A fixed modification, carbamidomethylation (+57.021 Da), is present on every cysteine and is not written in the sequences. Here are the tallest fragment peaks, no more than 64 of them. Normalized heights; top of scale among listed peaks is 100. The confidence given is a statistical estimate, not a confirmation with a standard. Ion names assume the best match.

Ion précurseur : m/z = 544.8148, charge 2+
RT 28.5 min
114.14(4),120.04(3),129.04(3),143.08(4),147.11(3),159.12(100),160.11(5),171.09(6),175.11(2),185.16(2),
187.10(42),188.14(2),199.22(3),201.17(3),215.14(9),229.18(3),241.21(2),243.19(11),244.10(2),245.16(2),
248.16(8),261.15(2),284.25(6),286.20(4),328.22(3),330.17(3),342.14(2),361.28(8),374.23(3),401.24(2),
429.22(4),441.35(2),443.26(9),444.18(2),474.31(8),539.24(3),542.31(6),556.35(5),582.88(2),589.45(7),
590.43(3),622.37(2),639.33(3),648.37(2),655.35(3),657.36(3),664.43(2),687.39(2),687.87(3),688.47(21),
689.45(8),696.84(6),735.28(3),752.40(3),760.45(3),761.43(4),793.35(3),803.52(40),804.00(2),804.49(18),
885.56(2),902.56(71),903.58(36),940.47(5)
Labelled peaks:
147.11 → y1+ +K
248.16 → y2+ +T
361.28 → y3+ +L
474.31 → y4+ +L
589.45 → y5+ +D
688.47 → y6+ +V
803.52 → y7+ +D
902.56 → y8+ +V
187.10 → b2+ +SV
286.20 → b3+ +V
401.24 → b4+ +D
885.56 → y8-NH3+
159.12 → a2+
443.26 → y8-H2O++ or y8-NH3++
590.43 → y5+ iso1
689.45 → y6+ iso1
903.58 → y8+ iso1
Top candidate: SVVDVDLLTK [confident]
Chemical formula: C48H85N11O17
Calculated mass: 1087.6125 Da
Precursor error: +2.3 ppm
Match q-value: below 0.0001
Species: Nitrosopumilus maritimus

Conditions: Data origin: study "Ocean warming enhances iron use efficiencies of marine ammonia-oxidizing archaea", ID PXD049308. Organism: Nitrosopumilus maritimus SCM1. Recorded for this sample: strain: SCM1; material: whole cells; medium: trace metal clean medium with 1 mM ammonia. The peptides result from digestion with trypsin. Data were collected on Orbitrap Fusion. The fragment scans are low resolution (about ±0.5 m/z).